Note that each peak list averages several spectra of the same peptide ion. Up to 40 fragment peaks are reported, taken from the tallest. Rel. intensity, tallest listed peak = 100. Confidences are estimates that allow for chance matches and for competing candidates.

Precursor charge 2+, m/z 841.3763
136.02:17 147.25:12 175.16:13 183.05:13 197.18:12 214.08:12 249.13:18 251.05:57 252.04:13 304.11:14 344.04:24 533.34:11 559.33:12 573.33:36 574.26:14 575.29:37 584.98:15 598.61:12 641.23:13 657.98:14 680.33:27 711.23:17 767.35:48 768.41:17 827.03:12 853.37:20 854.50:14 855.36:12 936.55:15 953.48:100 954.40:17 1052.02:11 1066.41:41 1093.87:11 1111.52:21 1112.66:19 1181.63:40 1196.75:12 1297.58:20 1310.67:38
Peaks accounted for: 953.48 (y7), 767.35 (y6), 1066.41 (y8), 1181.63 (y9), 1310.67 (y10), 680.33 (y5), 954.40 (y7+i), 768.41 (y6+i), 711.23 (b8-H2O), 304.11 (y2), 175.16 (y1), 533.34 (y4)
Putative peptide: GGGSLEDLWSFNDER
Reliability: 0.99
Intensity explained: 43%
Bonds covered: 9 of 14
From protein: Exodeoxyribonuclease 7 large subunit (xseA, P04994)
Protein positions: 206-220
Species: Escherichia coli

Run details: This one is from Escherichia coli. Fragmentation | HCD. MS2 resolution: low (0.5 m/z tolerance).